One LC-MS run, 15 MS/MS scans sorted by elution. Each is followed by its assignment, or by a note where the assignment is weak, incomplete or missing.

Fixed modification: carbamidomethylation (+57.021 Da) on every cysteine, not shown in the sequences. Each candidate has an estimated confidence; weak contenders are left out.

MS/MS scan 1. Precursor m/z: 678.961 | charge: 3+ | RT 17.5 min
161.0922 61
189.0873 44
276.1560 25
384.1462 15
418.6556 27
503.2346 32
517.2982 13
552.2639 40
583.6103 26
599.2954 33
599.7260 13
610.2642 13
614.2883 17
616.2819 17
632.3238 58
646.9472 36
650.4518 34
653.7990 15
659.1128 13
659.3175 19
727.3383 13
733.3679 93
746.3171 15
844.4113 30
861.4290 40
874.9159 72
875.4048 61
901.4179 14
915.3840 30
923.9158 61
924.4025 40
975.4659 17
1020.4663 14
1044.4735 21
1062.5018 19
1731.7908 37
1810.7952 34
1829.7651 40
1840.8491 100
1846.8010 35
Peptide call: TSPAQHS(+79.97)PSSNQTDIQEK, probability 0.85; else TSPAQHSPS(+79.97)SNQTDIQEK, probability 0.05
The doubt is over which residue is modified.
Share of listed intensity explained: 52%
Backbone bonds with an ion: 8 of 17
Measured neutral mass: 2033.861 Da
Peak labels, assuming the first: 276.1560 is y2 | 517.2982 is y4 | 632.3238 is y5 | 733.3679 is y6 | 861.4290 is y7 | 975.4659 is y8 | 1062.5018 is y9 | 1846.8010 is y16 | 923.9158 is y16 2+ | 189.0873 is b2 | 844.4113 is y7-NH3 | 1829.7651 is y16-NH3 | 874.9159 is y16-H3PO4 2+ | 915.3840 is y16-NH3 2+ | 875.4048 is b9-H3PO4 | 161.0922 is a2

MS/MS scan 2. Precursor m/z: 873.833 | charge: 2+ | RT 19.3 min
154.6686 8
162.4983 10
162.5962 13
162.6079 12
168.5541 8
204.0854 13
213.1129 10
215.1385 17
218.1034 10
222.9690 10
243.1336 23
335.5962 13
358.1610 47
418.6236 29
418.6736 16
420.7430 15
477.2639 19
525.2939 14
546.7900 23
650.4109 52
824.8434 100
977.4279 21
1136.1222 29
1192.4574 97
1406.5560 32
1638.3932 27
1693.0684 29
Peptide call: IEDVGS(+79.97)DDDEDSKDK, probability 0.85
Share of listed intensity explained: 48%
Backbone bonds with an ion: 3 of 14
Measured neutral mass: 1745.651 Da
Peak labels: 477.2639 is y4 | 243.1336 is b2 | 358.1610 is b3 | 1192.4574 is y11-H3PO4 | 1406.5560 is y13-H3PO4 | 215.1385 is a2 | 824.8434 is p-H3PO4 2+

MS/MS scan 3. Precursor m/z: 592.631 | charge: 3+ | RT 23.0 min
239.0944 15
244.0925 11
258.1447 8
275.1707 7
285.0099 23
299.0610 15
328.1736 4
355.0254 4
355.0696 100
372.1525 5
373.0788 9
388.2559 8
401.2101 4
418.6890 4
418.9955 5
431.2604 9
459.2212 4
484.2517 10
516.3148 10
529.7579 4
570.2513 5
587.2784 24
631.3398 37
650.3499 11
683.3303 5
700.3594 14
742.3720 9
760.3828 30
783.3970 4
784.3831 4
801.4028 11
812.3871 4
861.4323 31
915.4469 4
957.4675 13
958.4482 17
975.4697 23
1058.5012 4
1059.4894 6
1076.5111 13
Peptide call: SKDQQLTNTEDQLQK, probability 0.99
Share of listed intensity explained: 60%
Backbone bonds with an ion: 10 of 14
Measured neutral mass: 1774.871 Da
Peak labels: 275.1707 is y2 | 388.2559 is y3 | 516.3148 is y4 | 631.3398 is y5 | 760.3828 is y6 | 861.4323 is y7 | 975.4697 is y8 | 1076.5111 is y9 | 459.2212 is b4 | 587.2784 is b5 | 700.3594 is b6 | 801.4028 is b7 | 401.2101 is b7 2+ | 915.4469 is b8 | 258.1447 is y2-NH3 | 742.3720 is y6-H2O | 957.4675 is y8-H2O | 958.4482 is y8-NH3 | 1058.5012 is y9-H2O | 1059.4894 is y9-NH3 | 529.7579 is y9-H2O 2+ | 570.2513 is b5-NH3 | 683.3303 is b6-NH3 | 783.3970 is b7-H2O | 784.3831 is b7-NH3 | 244.0925 is internal DQ | 372.1525 is internal DQQ

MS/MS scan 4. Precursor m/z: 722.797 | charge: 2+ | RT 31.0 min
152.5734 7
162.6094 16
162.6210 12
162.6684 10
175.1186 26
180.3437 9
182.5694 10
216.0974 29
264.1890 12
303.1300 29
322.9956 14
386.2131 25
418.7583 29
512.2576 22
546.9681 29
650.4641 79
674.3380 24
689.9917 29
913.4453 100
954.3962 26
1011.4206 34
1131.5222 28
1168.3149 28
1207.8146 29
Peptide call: TNSMGSSGLGS(+79.97)PNR, probability 0.95
Share of listed intensity explained: 49%
Backbone bonds with an ion: 6 of 13
Measured neutral mass: 1443.579 Da
Peak labels: 175.1186 is y1 | 386.2131 is y3 | 954.3962 is y9 | 1011.4206 is y10 | 216.0974 is b2 | 303.1300 is b3 | 512.2576 is y5-H3PO4 | 913.4453 is y10-H3PO4 | 1131.5222 is y12-H3PO4

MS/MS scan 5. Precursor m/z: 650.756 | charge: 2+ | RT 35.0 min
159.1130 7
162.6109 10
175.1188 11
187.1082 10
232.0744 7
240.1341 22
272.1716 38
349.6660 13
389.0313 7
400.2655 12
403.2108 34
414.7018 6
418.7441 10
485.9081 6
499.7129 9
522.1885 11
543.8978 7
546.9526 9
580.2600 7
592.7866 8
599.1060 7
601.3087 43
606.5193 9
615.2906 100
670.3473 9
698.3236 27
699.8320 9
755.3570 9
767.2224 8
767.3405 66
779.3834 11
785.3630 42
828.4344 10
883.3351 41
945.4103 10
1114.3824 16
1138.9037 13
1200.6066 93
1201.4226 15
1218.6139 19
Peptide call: VSACST(+79.97)PDMPR, probability 0.99
Share of listed intensity explained: 47%
Backbone bonds with an ion: 8 of 10
Measured neutral mass: 1299.497 Da
Peak labels: 175.1188 is y1 | 272.1716 is y2 | 403.2108 is y3 | 615.2906 is y5 | 883.3351 is y7 | 522.1885 is y8 2+ | 1201.4226 is y10 | 187.1082 is b2 | 698.3236 is y6-H3PO4 | 349.6660 is y6-H3PO4 2+ | 785.3630 is y7-H3PO4 | 240.1341 is b3-H2O | 159.1130 is a2 | 232.0744 is internal AC

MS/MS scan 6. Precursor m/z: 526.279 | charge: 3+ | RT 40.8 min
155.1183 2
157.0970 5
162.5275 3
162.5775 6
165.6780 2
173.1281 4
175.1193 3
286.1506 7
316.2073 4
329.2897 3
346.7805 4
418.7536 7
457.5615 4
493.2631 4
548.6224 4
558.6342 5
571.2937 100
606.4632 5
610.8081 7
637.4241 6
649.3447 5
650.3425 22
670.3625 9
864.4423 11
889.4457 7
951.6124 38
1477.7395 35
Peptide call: VGSLENIGHVPGGGQR, probability 0.90
Share of listed intensity explained: 59%
Backbone bonds with an ion: 7 of 15
Measured neutral mass: 1575.815 Da
Peak labels: 175.1193 is y1 | 571.2937 is y6 | 286.1506 is y6 2+ | 670.3625 is y7 | 864.4423 is y9 | 610.8081 is y12 2+ | 1477.7395 is y15 | 157.0970 is b2 | 889.4457 is b9-H2O

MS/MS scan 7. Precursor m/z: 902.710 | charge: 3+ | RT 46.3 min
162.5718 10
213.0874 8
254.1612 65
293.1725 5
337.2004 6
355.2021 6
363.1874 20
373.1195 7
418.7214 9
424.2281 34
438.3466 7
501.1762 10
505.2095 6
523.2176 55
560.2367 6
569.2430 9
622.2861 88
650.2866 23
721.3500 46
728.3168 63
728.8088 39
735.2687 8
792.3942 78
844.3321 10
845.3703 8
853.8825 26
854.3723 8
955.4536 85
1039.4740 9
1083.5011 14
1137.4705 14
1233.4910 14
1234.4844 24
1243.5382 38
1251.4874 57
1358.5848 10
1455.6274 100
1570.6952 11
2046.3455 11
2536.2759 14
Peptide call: RPTS(+79.97)PSSSQENPDCQYAVVCSEK, probability 0.60; else RPTSPSSS(+79.97)QENPDCQYAVVCSEK, probability 0.10; else RPTSPSS(+79.97)SQENPDCQYAVVCSEK, probability 0.10; else RPT(+79.97)SPSSSQENPDCQYAVVCSEK, probability 0.05
The doubt is over which residue is modified.
Measured neutral mass: 2705.108 Da
Peak labels, assuming the first: 363.1874 is y3 | 523.2176 is y4 | 622.2861 is y5 | 721.3500 is y6 | 792.3942 is y7 | 955.4536 is y8 | 1083.5011 is y9 | 1243.5382 is y10 | 1358.5848 is y11 | 1455.6274 is y12 | 728.3168 is y12 2+ | 254.1612 is b2 | 355.2021 is b3 | 1137.4705 is b10 | 569.2430 is b10 2+ | 1251.4874 is b11 | 505.2095 is y4-H2O | 337.2004 is b3-H2O | 424.2281 is b4-H3PO4 | 1039.4740 is b10-H3PO4 | 560.2367 is b10-H2O 2+ | 1233.4910 is b11-H2O | 1234.4844 is b11-NH3 | 213.0874 is internal PD | 373.1195 is internal PDC | 501.1762 is internal PDCQ

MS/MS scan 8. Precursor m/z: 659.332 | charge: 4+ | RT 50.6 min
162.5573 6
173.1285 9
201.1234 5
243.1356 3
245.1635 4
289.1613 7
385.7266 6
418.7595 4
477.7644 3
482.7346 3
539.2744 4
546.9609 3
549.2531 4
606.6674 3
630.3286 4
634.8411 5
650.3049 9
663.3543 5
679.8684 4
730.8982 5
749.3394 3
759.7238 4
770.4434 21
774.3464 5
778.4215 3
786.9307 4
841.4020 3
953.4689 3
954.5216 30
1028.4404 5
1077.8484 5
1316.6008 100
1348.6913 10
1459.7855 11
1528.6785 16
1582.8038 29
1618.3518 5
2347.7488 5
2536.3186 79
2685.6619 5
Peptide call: RAHS(+79.97)DEASKITGLPHPSPAVENLK, probability 0.75; else RAHSDEAS(+79.97)KITGLPHPSPAVENLK, probability 0.10
The doubt is over which residue is modified.
Measured neutral mass: 2633.299 Da
Peak labels, assuming the first: 770.4434 is y7 | 385.7266 is y7 2+ | 954.5216 is y9 | 477.7644 is y9 2+ | 679.8684 is y13 2+ | 1459.7855 is y14 | 786.9307 is y15 2+ | 663.3543 is y19 3+ | 243.1356 is y4-H2O 2+ | 778.4215 is y15-NH3 2+ | 549.2531 is b5-H3PO4 | 749.3394 is b7-H3PO4 | 482.7346 is b9-H3PO4 2+ | 539.2744 is b10-H3PO4 2+ | 1348.6913 is b13-H3PO4 | 1582.8038 is b15-H3PO4 | 634.8411 is p-H3PO4 4+

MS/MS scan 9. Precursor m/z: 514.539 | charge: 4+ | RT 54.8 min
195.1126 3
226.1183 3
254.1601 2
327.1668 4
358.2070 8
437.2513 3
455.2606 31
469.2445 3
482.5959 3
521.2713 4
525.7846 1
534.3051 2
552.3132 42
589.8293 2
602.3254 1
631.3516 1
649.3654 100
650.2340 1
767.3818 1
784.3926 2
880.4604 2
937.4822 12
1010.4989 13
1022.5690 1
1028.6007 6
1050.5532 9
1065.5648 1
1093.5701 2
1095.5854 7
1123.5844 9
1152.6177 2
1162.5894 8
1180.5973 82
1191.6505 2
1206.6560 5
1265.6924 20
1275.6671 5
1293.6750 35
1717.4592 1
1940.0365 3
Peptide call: DKPRPQSSGGLGLLPPPPGGK, probability 0.90
Share of listed intensity explained: 70%
Backbone bonds with an ion: 7 of 20
Measured neutral mass: 2054.127 Da
Peak labels: 358.2070 is y4 | 455.2606 is y5 | 552.3132 is y6 | 649.3654 is y7 | 1010.4989 is b10 | 1123.5844 is b11 | 1180.5973 is b12 | 226.1183 is b2-H2O | 1162.5894 is b12-H2O | 1275.6671 is b13-H2O | 1095.5854 is a11 | 195.1126 is internal PP | 254.1601 is internal PR

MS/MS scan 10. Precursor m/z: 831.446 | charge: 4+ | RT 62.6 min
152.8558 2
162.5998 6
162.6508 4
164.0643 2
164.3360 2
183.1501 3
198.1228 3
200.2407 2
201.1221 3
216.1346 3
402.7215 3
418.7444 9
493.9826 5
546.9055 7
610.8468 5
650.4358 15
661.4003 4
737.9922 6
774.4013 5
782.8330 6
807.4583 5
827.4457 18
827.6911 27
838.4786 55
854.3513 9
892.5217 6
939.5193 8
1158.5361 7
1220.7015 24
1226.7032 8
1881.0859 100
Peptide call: QRPPS(+79.97)PQPSATSKPPPIQKPALTPTGPPTLR, probability 0.55
Measured neutral mass: 3321.755 Da
Peak labels: 838.4786 is y8 | 939.5193 is y9 | 1220.7015 is y12 | 610.8468 is y12 2+ | 892.5217 is y17 2+ | 1881.0859 is y18 | 1226.7032 is y24 2+ | 854.3513 is b7-NH3 | 198.1228 is internal SK-H2O | 216.1346 is internal SK | 661.4003 is internal PPPIQK

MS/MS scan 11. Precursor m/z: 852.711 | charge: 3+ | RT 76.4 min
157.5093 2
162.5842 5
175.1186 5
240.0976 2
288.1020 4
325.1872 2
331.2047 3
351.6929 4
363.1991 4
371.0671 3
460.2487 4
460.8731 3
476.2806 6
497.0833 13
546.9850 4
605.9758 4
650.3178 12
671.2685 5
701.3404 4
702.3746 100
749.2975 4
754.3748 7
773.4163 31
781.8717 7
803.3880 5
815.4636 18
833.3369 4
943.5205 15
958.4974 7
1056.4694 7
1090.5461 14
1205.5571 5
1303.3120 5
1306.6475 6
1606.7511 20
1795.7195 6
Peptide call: EDSRGGS(+79.97)TGNLSDEQQLPELSTR, probability 0.35; else EDS(+79.97)RGGSTGNLSDEQQLPELSTR, probability 0.35; else EDSRGGST(+79.97)GNLSDEQQLPELSTR, probability 0.10; else EDSRGGSTGNLS(+79.97)DEQQLPELSTR, probability 0.10
The doubt is over which residue is modified.
Measured neutral mass: 2555.111 Da
Peak labels, assuming the first: 175.1186 is y1 | 363.1991 is y3 | 476.2806 is y4 | 702.3746 is y6 | 351.6929 is y6 2+ | 815.4636 is y7 | 943.5205 is y8 | 671.2685 is b7-H3PO4 | 1056.4694 is b11-H3PO4

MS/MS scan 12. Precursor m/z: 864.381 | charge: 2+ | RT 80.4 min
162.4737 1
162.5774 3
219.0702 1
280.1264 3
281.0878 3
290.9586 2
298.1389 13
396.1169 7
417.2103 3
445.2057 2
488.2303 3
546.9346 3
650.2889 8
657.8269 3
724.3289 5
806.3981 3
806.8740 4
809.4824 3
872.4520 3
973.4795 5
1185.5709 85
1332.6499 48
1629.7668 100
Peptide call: S(+79.97)LDFPDTVERPEDK, probability 0.90
Share of listed intensity explained: 57%
Backbone bonds with an ion: 6 of 13
Measured neutral mass: 1726.747 Da
Peak labels: 488.2303 is y4 | 872.4520 is y7 | 973.4795 is y8 | 1185.5709 is y10 | 1332.6499 is y11 | 724.3289 is y12 2+ | 281.0878 is b2 | 396.1169 is b3 | 657.8269 is y11-H2O 2+ | 298.1389 is b3-H3PO4 | 445.2057 is b4-H3PO4

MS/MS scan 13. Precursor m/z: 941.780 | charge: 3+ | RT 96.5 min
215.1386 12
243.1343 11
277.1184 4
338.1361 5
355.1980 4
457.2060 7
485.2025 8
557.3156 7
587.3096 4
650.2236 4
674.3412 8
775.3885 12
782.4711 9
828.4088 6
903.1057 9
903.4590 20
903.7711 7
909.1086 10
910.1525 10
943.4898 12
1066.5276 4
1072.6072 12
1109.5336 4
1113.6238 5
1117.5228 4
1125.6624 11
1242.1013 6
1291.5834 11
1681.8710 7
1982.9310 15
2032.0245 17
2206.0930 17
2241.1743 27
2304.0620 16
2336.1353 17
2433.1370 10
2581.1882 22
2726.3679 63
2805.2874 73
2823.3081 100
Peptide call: ELFESSFGFQKQDS(+79.97)PIKTSPVSER, probability 0.90
Share of listed intensity explained: 40%
Backbone bonds with an ion: 7 of 23
Measured neutral mass: 2822.318 Da
Peak labels: 587.3096 is y5 | 674.3412 is y6 | 775.3885 is y7 | 1113.6238 is y10 | 557.3156 is y10 2+ | 1109.5336 is y19 2+ | 2581.1882 is y22 | 243.1343 is b2 | 2433.1370 is b21 | 1681.8710 is y15-H3PO4 | 943.4898 is y17-H3PO4 2+ | 2336.1353 is y21-H3PO4 | 1242.1013 is y22-H3PO4 2+ | 215.1386 is a2 | 909.1086 is p-H3PO4 3+ | 2823.3081 is p

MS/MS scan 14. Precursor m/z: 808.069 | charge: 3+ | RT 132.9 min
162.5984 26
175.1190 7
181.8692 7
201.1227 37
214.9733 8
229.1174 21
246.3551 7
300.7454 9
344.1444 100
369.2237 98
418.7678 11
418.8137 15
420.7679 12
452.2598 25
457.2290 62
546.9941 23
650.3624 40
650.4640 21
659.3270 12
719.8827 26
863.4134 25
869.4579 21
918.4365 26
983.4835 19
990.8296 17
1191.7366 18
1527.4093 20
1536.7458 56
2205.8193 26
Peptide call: DLDLIQSTPMESTLSLKT(+79.97)PPR, probability 0.80
Measured neutral mass: 2421.185 Da
Peak labels: 175.1190 is y1 | 369.2237 is y3 | 1536.7458 is y13 | 983.4835 is y17 2+ | 229.1174 is b2 | 344.1444 is b3 | 457.2290 is b4 | 452.2598 is y4-H3PO4 | 719.8827 is y13-H3PO4 2+ | 918.4365 is y16-NH3 2+ | 201.1227 is a2

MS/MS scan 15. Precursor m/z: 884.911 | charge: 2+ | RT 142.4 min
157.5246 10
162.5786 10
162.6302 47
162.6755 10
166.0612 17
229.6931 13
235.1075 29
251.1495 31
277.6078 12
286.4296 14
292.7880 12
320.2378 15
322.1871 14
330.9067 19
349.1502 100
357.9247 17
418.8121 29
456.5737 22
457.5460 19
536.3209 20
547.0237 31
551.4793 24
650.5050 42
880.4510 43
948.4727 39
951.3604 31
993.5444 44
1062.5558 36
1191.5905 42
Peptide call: IHATLDQTLSELNS(+79.97)F, probability 0.95
Share of listed intensity explained: 45%
Backbone bonds with an ion: 5 of 14
Measured neutral mass: 1767.807 Da
Peak labels: 251.1495 is b2 | 322.1871 is b3 | 536.3209 is b5 | 880.4510 is b8 | 993.5444 is b9 | 235.1075 is y2-H3PO4 | 349.1502 is y3-H3PO4 | 1062.5558 is b10-H2O | 1191.5905 is b11-H2O

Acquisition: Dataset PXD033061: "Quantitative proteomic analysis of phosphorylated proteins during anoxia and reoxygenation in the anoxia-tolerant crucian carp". The biological source of the sample is Carassius carassius. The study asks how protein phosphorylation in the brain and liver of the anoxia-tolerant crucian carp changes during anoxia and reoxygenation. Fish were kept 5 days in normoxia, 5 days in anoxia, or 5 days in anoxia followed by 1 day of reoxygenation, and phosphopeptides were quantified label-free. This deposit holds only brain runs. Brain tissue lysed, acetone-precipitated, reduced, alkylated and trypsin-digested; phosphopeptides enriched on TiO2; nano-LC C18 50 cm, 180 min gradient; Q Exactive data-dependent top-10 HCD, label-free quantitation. Conditions of this sample: material: brain; extract: phosphopeptides (TiO2 enrichment). Protease for the digest: trypsin. MS/MS acquired on Q Exactive.